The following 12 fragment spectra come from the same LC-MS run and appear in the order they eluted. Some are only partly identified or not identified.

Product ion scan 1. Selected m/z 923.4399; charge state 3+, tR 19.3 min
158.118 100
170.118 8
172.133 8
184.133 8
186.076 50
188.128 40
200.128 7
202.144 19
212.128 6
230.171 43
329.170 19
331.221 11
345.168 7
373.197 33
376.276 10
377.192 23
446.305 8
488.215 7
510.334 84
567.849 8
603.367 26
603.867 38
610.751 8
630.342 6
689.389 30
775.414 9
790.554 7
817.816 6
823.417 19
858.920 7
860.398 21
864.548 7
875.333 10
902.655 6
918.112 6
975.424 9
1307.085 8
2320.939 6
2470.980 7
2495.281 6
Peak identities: 376.276 [y1], 790.554 [y3], 446.305 [y4++], 510.334 [y6++], 567.849 [y7++], 603.367 [y8++], 689.389 [y10++], 775.414 [y12++], 630.342 [b3], 860.398 [b5], 975.424 [b6], 488.215 [b6++], 817.816 [b13++], 875.333 [b14++], 331.221 [a1], 230.171 [intact tag], 603.867 [y8++ 13C]
Candidate: [+229.1629]-ERDDDDEDGDGDADGATGK[+229.1629]K[+229.1629]
Posterior probability: 99%
Close rivals: none
Calculated monoisotopic mass: 2767.2989 Da; Matched intensity: 45%; Bonds covered: 11 of 19; Species: Mus musculus; Neutral mass: 2767.298 Da; Order taken from the database: E1-D3, E7-D8, G9-D10, G11-D12, G15-A16, G18-K19

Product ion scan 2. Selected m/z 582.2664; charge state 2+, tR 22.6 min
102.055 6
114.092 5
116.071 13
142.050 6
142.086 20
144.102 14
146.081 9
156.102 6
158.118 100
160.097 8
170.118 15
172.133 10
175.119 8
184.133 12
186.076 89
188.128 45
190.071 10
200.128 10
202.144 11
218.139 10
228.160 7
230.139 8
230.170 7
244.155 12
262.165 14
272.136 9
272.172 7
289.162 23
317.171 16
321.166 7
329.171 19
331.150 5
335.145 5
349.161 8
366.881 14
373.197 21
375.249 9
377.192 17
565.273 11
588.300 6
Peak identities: 175.119 [y1], 289.162 [y2], 588.300 [b3], 272.136 [y2-NH3], 230.170 [intact tag]
Candidate: [+229.1629]-GWDDGDNR
Posterior probability: 90%
Close rivals: none
Calculated monoisotopic mass: 1162.5206 Da; Matched intensity: 8%; Bonds covered: 3 of 7; Species: Mus musculus; Neutral mass: 1162.518 Da; Order taken from the database: G1-D3, D4-D6

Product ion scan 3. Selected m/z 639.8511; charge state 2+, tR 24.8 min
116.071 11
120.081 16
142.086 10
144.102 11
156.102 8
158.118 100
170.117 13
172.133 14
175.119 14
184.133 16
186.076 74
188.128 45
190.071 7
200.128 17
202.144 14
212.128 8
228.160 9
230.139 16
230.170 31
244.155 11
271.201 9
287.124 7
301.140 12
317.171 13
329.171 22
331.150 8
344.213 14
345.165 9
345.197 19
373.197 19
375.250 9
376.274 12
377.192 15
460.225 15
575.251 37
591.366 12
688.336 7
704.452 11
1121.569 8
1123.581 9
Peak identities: 376.274 [y1], 591.366 [y3], 704.452 [y4], 345.197 [b1], 460.225 [b2], 575.251 [b3], 688.336 [b4], 344.213 [y4-NH3++], 230.170 [intact tag]
Candidate: [+229.1629]-DDDISQK[+229.1629]
Posterior probability: 98%
Close rivals: none
Calculated monoisotopic mass: 1277.6869 Da; Matched intensity: 22%; Bonds covered: 5 of 6; Species: Mus musculus; Neutral mass: 1277.688 Da; Order taken from the database: S5-Q6

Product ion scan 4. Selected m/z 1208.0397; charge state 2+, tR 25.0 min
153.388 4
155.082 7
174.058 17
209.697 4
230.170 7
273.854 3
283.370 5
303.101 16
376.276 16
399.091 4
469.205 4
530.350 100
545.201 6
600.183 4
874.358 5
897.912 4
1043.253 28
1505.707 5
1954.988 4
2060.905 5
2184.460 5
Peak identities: 376.276 [y1], 530.350 [y3], 174.058 [b1], 303.101 [b2], 545.201 [b5], 155.082 [int(PG)], 230.170 [intact tag]
Candidate: [+42.0106]-MEANGSPGTSGSANDSQHDPGK[+229.1629]
Posterior probability: 60%
Close rivals: something else - 40%
Neutral mass: 2414.065 Da

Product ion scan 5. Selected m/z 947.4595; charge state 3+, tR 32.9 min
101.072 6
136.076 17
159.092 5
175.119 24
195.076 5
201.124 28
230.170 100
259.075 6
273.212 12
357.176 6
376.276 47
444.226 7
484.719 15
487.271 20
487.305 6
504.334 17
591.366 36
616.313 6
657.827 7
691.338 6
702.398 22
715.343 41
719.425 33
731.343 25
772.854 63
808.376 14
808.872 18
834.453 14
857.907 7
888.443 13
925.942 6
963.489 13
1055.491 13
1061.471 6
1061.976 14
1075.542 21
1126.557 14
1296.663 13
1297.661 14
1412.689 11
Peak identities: 376.276 [y1], 504.334 [y2], 591.366 [y3], 719.425 [y4], 834.453 [y5], 963.489 [y6], 1126.557 [y7], 1296.663 [y9], 487.271 [b3], 616.313 [b4], 731.343 [b5], 444.226 [b6++], 657.827 [b10++], 715.343 [b11++], 772.854 [b12++], 808.376 [b13++], 857.907 [b14++], 1061.471 [b17++], 487.305 [y2-NH3], 702.398 [y4-NH3], 1055.491 [b8-NH3], 273.212 [a1], 101.072 [imm(Q)], 136.076 [imm(Y)], 230.170 [intact tag], 808.872 [b13++ 13C], 1061.976 [b17++ 13C], 1297.661 [y9 13C]
Candidate: [+229.1629]-AGEEDRGQLEDDAVYEDQSQK[+229.1629]
Posterior probability: 99%
Close rivals: none
Calculated monoisotopic mass: 2839.3514 Da; Matched intensity: 81%; Bonds covered: 15 of 20; Species: Mus musculus; Neutral mass: 2839.357 Da; Order taken from the database: A1-E3, G7-E10

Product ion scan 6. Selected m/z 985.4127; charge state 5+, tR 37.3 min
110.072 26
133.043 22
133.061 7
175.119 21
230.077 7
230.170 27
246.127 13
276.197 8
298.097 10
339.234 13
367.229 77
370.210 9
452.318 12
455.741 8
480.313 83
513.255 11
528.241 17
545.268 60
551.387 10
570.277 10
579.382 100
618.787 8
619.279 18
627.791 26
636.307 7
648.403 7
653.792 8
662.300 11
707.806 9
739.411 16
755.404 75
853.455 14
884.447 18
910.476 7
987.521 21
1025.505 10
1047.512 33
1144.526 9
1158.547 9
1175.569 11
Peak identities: 175.119 [y1], 545.268 [y5], 755.404 [y7], 884.447 [y8], 1047.512 [y9], 1175.569 [y10], 367.229 [b1], 480.313 [b2], 579.382 [b3], 739.411 [b4], 370.210 [b4++], 853.455 [b5], 910.476 [b6], 455.741 [b6++], 1025.505 [b7], 513.255 [b7++], 570.277 [b8++], 627.791 [b9++], 707.806 [b10++], 528.241 [y5-NH3], 1158.547 [y10-NH3], 618.787 [b9-H2O++], 619.279 [b9-NH3++], 339.234 [a1], 452.318 [a2], 551.387 [a3], 230.077 [int(DN)], 298.097 [int(C[+57.0215]H)], 110.072 [imm(H)], 133.043 [imm(C(cam))], 230.170 [intact tag]
Candidate: [+229.1629]-HLVC[+57.0215]NGDNDC[+57.0215]LDGSDESDC[+57.0215]EDVRVTEDDC[+57.0215]HQYEPIPGSER
Posterior probability: 90%
Close rivals: none
Calculated monoisotopic mass: 4922.0235 Da; Matched intensity: 89%; Bonds covered: 16 of 39; Species: Mus musculus; Neutral mass: 4922.027 Da; Order taken from the database: L11-H30, P34-I35, P36-E39

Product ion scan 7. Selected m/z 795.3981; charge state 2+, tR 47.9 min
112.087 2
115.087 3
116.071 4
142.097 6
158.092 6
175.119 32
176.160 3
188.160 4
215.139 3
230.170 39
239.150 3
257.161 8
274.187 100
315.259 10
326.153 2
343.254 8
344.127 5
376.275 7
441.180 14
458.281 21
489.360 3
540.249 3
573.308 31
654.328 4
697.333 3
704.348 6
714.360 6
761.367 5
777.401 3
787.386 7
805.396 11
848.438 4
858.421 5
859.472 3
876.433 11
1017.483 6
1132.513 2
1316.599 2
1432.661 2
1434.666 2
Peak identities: 175.119 [y1], 274.187 [y2], 714.360 [y6], 1017.483 [y9], 1132.513 [y10], 343.254 [b1], 458.281 [b2], 573.308 [b3], 704.348 [b4], 805.396 [b5], 876.433 [b6], 1316.599 [b10], 158.092 [y1-NH3], 257.161 [y2-NH3], 697.333 [y6-NH3], 787.386 [b5-H2O], 858.421 [b6-H2O], 315.259 [a1], 777.401 [a5], 848.438 [a6], 326.153 [int(PPM)], 344.127 [int(PMD)], 441.180 [int(PPMD)], 540.249 [int(PPMDV)], 112.087 [imm(R-NH3)], 230.170 [intact tag]
Candidate: [+229.1629]-IDDMTAPPMDVR
Posterior probability: 99%
Close rivals: none
Calculated monoisotopic mass: 1588.7792 Da; Matched intensity: 87%; Bonds covered: 8 of 11; Species: Mus musculus; Neutral mass: 1588.782 Da; Order taken from the database: P7-D10

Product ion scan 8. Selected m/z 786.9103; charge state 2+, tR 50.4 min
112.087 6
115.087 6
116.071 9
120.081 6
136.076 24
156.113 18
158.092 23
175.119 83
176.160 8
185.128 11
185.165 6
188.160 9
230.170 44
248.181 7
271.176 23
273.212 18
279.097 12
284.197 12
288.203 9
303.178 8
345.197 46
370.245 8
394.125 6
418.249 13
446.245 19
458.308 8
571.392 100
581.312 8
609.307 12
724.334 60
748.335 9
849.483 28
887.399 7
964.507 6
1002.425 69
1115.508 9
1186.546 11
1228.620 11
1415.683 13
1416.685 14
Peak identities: 175.119 [y1], 288.203 [y2], 458.308 [y4], 571.392 [y5], 849.483 [y7], 964.507 [y8], 1228.620 [y10], 345.197 [b1], 446.245 [b2], 609.307 [b3], 724.334 [b4], 887.399 [b5], 1002.425 [b6], 1115.508 [b7], 1186.546 [b8], 158.092 [y1-NH3], 271.176 [y2-NH3], 370.245 [y3-NH3], 418.249 [a2], 581.312 [a3], 185.128 [int(IA)], 279.097 [int(YD)], 284.197 [int(IAV)], 394.125 [int(DYD)], 112.087 [imm(R-NH3)], 136.076 [imm(Y)], 230.170 [intact tag]
Candidate: [+229.1629]-DTYDYDIAVLR
Posterior probability: 99%
Close rivals: none
Calculated monoisotopic mass: 1571.8034 Da; Matched intensity: 84%; Bonds covered: 10 of 10; Species: Mus musculus; Neutral mass: 1571.806 Da; Order taken from the database: none

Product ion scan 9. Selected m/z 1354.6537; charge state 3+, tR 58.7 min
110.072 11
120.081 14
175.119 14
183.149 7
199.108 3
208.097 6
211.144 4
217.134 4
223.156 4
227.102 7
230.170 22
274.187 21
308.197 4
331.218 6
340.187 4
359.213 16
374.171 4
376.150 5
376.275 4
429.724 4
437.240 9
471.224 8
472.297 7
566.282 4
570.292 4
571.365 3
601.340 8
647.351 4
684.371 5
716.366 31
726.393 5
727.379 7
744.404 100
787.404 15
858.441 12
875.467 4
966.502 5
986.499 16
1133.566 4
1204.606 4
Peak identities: 175.119 [y1], 274.187 [y2], 647.351 [y5], 744.404 [y6], 359.213 [b1], 472.297 [b2], 601.340 [b3], 716.366 [b4], 787.404 [b5], 858.441 [b6], 986.499 [b7], 1133.566 [b8], 1204.606 [b9], 726.393 [y6-H2O], 727.379 [y6-NH3], 331.218 [a1], 183.149 [int(PL-CO)], 199.108 [int(PE-CO)], 211.144 [int(PL)], 227.102 [int(PE)], 308.197 [int(PPL)], 340.187 [int(PLE)], 374.171 [int(PFE)], 437.240 [int(EPPL)], 471.224 [int(PPFE)], 566.282 [int(PPLEE)], 570.292 [int(PPFEV)], 110.072 [imm(H)], 120.081 [imm(F)], 230.170 [intact tag]
Candidate: [+229.1629]-EIEDAAQFATADPEPPLEELGYHIYSSDPPFEVR
Posterior probability: 90%
Close rivals: none
Calculated monoisotopic mass: 4060.9421 Da; Matched intensity: 89%; Bonds covered: 13 of 33; Species: Mus musculus; Neutral mass: 4060.939 Da; Order taken from the database: T10-D28, P30-E32

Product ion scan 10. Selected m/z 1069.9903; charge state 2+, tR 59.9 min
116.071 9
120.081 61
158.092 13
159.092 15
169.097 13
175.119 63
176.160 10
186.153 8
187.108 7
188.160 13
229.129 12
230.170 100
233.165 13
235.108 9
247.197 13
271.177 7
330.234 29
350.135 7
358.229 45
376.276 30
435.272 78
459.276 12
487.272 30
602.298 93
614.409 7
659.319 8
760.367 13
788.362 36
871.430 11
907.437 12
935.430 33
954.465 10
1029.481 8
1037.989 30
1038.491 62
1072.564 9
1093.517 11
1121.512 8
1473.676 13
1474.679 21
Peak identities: 175.119 [y1], 435.272 [y3], 871.430 [y7], 358.229 [b1], 487.272 [b2], 602.298 [b3], 659.319 [b4], 788.362 [b5], 935.430 [b6], 1121.512 [b7], 158.092 [y1-NH3], 271.177 [y2-NH3], 954.465 [y8-CH4SO], 1473.676 [y12-CH4SO], 330.234 [a1], 459.276 [a2], 760.367 [a5], 907.437 [a6], 1093.517 [a7], 1037.989 [precursor-CH4SO++], 235.108 [int(SF)], 350.135 [int(FSD)], 120.081 [imm(F)], 159.092 [imm(W)], 230.170 [intact tag], 1038.491 [precursor-CH4SO++ 13C], 1474.679 [y12-CH4SO 13C]
Candidate: [+229.1629]-QEDGEFWM[+15.9949]SFSDFLR
Posterior probability: 99%
Close rivals: none
Calculated monoisotopic mass: 2137.9618 Da; Matched intensity: 85%; Bonds covered: 10 of 14; Neutral mass: 2137.966 Da; Order taken from the database: S9-D12, F13-L14

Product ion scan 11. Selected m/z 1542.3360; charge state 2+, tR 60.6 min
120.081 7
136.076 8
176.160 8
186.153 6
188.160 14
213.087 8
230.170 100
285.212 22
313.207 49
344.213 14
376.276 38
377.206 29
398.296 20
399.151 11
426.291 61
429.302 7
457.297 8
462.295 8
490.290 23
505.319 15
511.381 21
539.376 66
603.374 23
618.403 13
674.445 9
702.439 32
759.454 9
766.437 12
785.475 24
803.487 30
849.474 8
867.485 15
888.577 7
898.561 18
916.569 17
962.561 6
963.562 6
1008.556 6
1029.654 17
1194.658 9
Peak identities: 376.276 [y1], 505.319 [y2], 618.403 [y3], 1008.556 [y6], 1194.658 [y8], 377.206 [b1], 490.290 [b2], 603.374 [b3], 766.437 [b4], 867.485 [b5], 426.291 [b2-CH4SO], 539.376 [b3-CH4SO], 702.439 [b4-CH4SO], 803.487 [b5-CH4SO], 849.474 [b5-H2O], 916.569 [b6-CH4SO], 962.561 [b6-H2O], 1029.654 [b7-CH4SO], 462.295 [a2], 399.151 [int(PDGE)], 120.081 [imm(F)], 136.076 [imm(Y)], 230.170 [intact tag], 963.562 [b6-H2O 13C]
Candidate: [+229.1629]-M[+15.9949]LIYTILPDGEVIADSVNFEIEK[+229.1629]
Posterior probability: 90%
Close rivals: none
Calculated monoisotopic mass: 3082.6554 Da; Matched intensity: 69%; Bonds covered: 10 of 22; Neutral mass: 3082.657 Da; Order taken from the database: I6-D15, S16-V17, N18-E20

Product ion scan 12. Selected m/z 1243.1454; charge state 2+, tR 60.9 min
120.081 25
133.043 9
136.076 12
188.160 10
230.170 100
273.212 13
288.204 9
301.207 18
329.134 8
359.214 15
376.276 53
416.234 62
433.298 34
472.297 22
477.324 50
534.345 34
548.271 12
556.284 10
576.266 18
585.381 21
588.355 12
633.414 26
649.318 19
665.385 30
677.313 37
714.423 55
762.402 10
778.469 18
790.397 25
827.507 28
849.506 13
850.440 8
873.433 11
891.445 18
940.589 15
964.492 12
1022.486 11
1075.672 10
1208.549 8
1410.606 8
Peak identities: 376.276 [y1], 433.298 [y2], 534.345 [y3], 665.385 [y4], 778.469 [y5], 849.506 [y6], 1075.672 [y8], 301.207 [b1], 416.234 [b2], 576.266 [b3], 677.313 [b4], 790.397 [b5], 891.445 [b6], 1022.486 [b7], 1208.549 [b9], 1410.606 [b11], 873.433 [b6-H2O], 273.212 [a1], 548.271 [a3], 649.318 [a4], 762.402 [a5], 133.043 [imm(C(cam))], 230.170 [intact tag]
Candidate: [+229.1629]-ADC[+57.0215]TITMADSDLLALMTGK[+229.1629]
Posterior probability: 99%
Close rivals: none
Calculated monoisotopic mass: 2484.2680 Da; Matched intensity: 63%; Bonds covered: 15 of 18; Species: Mus musculus; Neutral mass: 2484.276 Da; Order taken from the database: A8-D9, S10-D11

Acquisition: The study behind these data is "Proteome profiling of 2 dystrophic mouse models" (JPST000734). The sample derives from Mus musculus. Experimental condition: strain: C57BL/6 background; material: tibialis anterior muscle; health: mixed: healthy and Duchenne muscular dystrophy models; multiplexed genotypes: wild type, mdx, mdx52 (3 mice each); fraction: IEF fraction 07. Protease for the digest: trypsin. Fragmentation by HCD; spectra measured on Q Exactive.